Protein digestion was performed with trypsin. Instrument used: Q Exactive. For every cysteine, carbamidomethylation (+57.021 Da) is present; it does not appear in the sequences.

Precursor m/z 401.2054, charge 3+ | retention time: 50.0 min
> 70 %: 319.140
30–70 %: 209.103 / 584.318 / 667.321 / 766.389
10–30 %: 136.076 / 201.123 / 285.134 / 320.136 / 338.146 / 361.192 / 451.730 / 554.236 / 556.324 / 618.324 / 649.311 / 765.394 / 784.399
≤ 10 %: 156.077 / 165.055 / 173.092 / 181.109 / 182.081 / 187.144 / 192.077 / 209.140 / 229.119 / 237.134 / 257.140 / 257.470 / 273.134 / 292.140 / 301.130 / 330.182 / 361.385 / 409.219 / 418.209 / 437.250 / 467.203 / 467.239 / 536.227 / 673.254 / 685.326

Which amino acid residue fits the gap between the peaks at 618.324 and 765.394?
It works out to 147.070, which fits phenylalanine (F) (residue mass 147.068).

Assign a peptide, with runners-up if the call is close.
  VEAHFSLVHY (99%)

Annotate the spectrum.
319.140 -> y2, 209.103 -> int. AH, 766.389 -> b7-H2O, 201.123 -> a2, 320.136 -> int. EAH-H2O, 765.394 -> y6, 784.399 -> b7, 136.076 -> immonium Y, 451.730 -> y7++, 618.324 -> y5, 338.146 -> int. EAH, 285.134 -> int. HF, 418.209 -> y3, 181.109 -> int. AH-CO, 437.250 -> int. SLVH, 301.130 -> y2-H2O, 257.140 -> int. HF-CO, 237.134 -> int. VH, 229.119 -> b2, 209.140 -> int. VH-CO, 182.081 -> y1

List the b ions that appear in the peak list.
b2 and b7.

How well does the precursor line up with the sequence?
The m/z calculates to 401.2049, so the error is +1.3 ppm.

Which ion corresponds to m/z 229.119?
The ion b2 gives the peak at m/z 229.119; it corresponds to the first 2 residues (VE), charge 1+.